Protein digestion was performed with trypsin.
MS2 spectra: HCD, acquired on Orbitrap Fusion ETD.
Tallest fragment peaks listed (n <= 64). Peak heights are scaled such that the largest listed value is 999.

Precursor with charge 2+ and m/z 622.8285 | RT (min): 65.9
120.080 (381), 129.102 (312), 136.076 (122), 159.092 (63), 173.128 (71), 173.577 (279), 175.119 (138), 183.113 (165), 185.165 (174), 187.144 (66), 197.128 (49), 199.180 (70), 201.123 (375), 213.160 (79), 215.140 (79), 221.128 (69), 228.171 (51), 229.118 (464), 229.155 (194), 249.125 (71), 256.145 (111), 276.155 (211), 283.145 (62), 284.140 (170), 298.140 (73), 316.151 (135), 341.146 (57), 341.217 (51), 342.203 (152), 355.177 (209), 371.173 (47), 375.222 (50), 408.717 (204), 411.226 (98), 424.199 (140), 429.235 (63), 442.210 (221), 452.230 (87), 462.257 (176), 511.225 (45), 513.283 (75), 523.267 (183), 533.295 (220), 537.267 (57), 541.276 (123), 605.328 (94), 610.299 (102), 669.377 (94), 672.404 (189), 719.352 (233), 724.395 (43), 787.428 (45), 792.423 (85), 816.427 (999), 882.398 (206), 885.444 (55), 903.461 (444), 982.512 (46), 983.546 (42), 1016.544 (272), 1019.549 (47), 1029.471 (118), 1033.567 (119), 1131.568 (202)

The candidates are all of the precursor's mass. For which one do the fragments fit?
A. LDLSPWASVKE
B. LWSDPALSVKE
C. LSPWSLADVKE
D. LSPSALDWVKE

Choice A (LDLSPWASVKE). b and y ions with a match: 13 for A, 4 for B, 4 for C and 4 for D.

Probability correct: 99%
Peak assignments: 159.092 = Imm-W, 201.123 = a2, 228.171 = VK internal, 229.118 = b2, 256.145 = PW-CO internal, 276.155 = y2, 284.140 = PW internal, 298.140 = DLS-H2O internal, 316.151 = DLS internal, 342.203 = b3, 355.177 = PWA internal, 371.173 = SPW internal, 375.222 = y3, 408.717 = y7 2+, 411.226 = b4-H2O, 429.235 = b4, 442.210 = SPWA internal, 452.230 = y8 2+, 462.257 = y4, 533.295 = y5, 541.276 = PWASV internal, 669.377 = PWASVK internal, 816.427 = y7, 885.444 = y8-H2O, 903.461 = y8, 1016.544 = y9, 1131.568 = y10